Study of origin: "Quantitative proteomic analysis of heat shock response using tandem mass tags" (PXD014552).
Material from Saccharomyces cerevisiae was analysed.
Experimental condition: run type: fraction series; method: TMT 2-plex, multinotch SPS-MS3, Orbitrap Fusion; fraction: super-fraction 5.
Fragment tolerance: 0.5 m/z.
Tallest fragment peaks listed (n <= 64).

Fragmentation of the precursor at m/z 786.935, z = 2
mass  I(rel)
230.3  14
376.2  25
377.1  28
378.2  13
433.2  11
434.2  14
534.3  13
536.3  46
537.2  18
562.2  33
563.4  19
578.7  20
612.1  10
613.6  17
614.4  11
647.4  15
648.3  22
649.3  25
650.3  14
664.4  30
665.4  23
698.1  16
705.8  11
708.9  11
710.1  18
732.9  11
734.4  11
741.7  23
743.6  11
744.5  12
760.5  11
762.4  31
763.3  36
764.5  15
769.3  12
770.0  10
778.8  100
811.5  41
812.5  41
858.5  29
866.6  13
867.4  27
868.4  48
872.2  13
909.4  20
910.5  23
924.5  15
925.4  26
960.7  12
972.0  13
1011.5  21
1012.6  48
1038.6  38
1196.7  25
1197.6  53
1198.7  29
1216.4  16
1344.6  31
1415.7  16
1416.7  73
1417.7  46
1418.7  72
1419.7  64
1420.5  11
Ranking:
1. [TMT6plex]-FGQSLFQC[Carbamidomethyl]K[TMT6plex] (0.99)
Theoretical neutral mass: 1571.8536 Da
Intensity explained: 37%
From protein: Nucleolar GTP-binding protein 1 (NOG1, Q02892)
Stretches of unproven order: none
Peak labels: 376.2 = y1, 536.3 = y2, 664.4 = y3, 811.5 = y4, 924.5 = y5, 1011.5 = y6, 1196.7 = y8, 377.1 = b1, 434.2 = b2, 562.2 = b3, 649.3 = b4, 762.4 = b5, 909.4 = b6, 1197.6 = b8, 647.4 = y3-NH3, 744.5 = b5-H2O, 534.3 = a3, 734.4 = a5, 778.8 = p-NH3++, 537.2 = y2 isotope, 1198.7 = b8 isotope